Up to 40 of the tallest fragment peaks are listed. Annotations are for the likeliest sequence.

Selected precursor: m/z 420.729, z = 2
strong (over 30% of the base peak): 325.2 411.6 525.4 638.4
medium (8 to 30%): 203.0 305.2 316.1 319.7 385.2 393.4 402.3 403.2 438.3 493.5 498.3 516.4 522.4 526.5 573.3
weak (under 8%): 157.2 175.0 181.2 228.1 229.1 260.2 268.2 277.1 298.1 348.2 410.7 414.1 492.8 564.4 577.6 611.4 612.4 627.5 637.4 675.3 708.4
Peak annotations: 181.2 is y1 +R[+6.0201]; 268.2 is y2 +S; 325.2 is y3 +G; 438.3 is y4 +L; 525.4 is y5 +S; 638.4 is y6 +L; 319.7 is y6^2; 203.0 is b2 +SD; 316.1 is b3 +L; 403.2 is b4 +S; 516.4 is b5 +L; 573.3 is b6 +G; 298.1 is b3-H2O; 385.2 is b4-H2O; 498.3 is b5-H2O; 175.0 is a2; 411.6 is parent-H2O^2; 526.5 is y5 isotope
Candidate: SDLSLGSR[+6.0201] (confidence 99%)
PTMs: a heavy SILAC label on R8
Matched intensity: 74%
Bonds covered: 6 of 7
Species: Homo sapiens
Precursor neutral mass: 839.443 Da
Order taken from the database: S1-D2

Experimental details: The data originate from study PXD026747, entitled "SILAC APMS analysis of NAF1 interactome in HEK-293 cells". Material from Homo sapiens was analysed. Experimental condition: strain: Flp-In T-REx 293; material: cells; time: 3 h induction. Cleavage enzyme: trypsin. The data come from LTQ Orbitrap Elite. Fragment m/z values are accurate only to about 0.5.